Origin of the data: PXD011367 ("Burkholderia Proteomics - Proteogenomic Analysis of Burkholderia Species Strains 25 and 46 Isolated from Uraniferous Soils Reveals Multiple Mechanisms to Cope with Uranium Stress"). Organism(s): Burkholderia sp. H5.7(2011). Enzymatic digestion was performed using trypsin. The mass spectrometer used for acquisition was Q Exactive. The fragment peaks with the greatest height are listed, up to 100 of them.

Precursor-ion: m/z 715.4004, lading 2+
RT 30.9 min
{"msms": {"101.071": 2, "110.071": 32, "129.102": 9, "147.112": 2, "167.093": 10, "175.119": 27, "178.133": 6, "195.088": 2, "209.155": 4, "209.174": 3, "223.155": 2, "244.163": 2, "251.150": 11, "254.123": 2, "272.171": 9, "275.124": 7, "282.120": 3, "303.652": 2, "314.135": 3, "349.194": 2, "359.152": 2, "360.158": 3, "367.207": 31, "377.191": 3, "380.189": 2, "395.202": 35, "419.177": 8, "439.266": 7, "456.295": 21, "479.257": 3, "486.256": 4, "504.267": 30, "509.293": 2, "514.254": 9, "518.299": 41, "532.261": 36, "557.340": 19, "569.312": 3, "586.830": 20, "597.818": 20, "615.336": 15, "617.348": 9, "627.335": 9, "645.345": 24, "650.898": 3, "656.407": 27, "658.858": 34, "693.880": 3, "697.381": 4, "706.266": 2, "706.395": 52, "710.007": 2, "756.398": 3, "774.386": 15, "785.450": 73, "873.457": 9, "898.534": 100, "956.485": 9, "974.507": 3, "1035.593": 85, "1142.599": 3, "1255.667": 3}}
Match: ISGHHLEVTPAIR
Confidence: secure
Cleavages seen: 11 of 12; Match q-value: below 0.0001; Precursor neutral mass: 1428.786 Da
Peaks accounted for:
175.119 → y1 +R
456.295 → y4 +PAI
557.340 → y5 +T
656.407 → y6 +V
785.450 → y7 +E
898.534 → y8 +L
1035.593 → y9 +H
518.299 → y9^2
586.830 → y10^2 +H
615.336 → y11^2 +G
658.858 → y12^2 +S
395.202 → b4
532.261 → b5 +H
645.345 → b6 +L
774.386 → b7 +E
873.457 → b8 +V
974.507 → b9 +T
1142.599 → b11 +PA
1255.667 → b12 +I
439.266 → y4-NH3
509.293 → y9-H2O^2
377.191 → b4-H2O
514.254 → b5-H2O
627.335 → b6-H2O
956.485 → b9-H2O
367.207 → a4
504.267 → a5
617.348 → a6
706.395 → precursor-H2O^2
167.093 → int GH-CO
195.088 → int GH
223.155 → int HL-CO
251.150 → int HL
275.124 → int HH
282.120 → int SGH
419.177 → int SGHH
479.257 → int HLEV
110.071 → immonium H